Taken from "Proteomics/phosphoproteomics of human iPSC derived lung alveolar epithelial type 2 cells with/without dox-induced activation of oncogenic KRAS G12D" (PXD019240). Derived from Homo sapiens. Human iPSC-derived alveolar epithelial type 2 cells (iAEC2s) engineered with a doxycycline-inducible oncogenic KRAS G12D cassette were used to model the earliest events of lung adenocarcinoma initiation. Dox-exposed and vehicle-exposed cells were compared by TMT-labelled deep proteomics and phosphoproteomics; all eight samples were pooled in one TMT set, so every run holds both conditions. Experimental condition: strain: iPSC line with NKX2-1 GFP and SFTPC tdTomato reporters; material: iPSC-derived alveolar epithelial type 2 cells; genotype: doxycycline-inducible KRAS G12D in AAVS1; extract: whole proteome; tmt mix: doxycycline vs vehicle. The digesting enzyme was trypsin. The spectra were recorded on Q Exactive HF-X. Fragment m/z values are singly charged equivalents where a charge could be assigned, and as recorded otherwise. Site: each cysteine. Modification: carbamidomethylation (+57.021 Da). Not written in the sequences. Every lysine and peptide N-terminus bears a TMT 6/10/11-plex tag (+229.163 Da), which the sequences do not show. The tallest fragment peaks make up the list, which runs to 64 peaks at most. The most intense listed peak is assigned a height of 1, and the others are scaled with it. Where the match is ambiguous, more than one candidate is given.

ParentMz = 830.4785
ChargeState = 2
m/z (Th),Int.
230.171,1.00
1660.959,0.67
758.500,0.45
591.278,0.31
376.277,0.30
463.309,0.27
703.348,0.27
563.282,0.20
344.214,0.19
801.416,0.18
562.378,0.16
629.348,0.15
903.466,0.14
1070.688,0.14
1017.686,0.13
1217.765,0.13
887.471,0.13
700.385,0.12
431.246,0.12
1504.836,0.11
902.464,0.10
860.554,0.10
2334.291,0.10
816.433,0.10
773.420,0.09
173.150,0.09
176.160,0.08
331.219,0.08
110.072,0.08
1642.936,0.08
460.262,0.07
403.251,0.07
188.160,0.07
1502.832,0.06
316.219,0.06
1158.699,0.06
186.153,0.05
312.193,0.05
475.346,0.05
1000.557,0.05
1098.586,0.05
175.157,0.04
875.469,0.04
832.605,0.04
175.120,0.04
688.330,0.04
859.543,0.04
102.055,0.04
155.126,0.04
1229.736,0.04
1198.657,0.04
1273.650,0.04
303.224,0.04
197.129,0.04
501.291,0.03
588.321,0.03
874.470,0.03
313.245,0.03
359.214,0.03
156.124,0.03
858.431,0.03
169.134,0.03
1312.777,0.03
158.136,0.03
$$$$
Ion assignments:
intact tag: 230.171
y5: 758.500
b3: 591.278
y1: 376.277
y2: 463.309
a3: 563.282
b1: 344.214
b5: 801.416
y3: 562.378
b2: 431.246
b6: 902.464
a5: 773.420
a2: 403.251
a1: 316.219
int. PLT: 312.193
b8: 1098.586
b4: 688.330
y6: 859.543
a6: 874.470
Interpretation: NSCPLTPVVSK (high)
Elemental formula: C67[13C]8H128N16[15N]2O21S | Mass error: -0.4 ppm | Bonds covered: 9 of 10 | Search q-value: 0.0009 | Protein's organism: Homo sapiens | Measured neutral mass: 1658.942 Da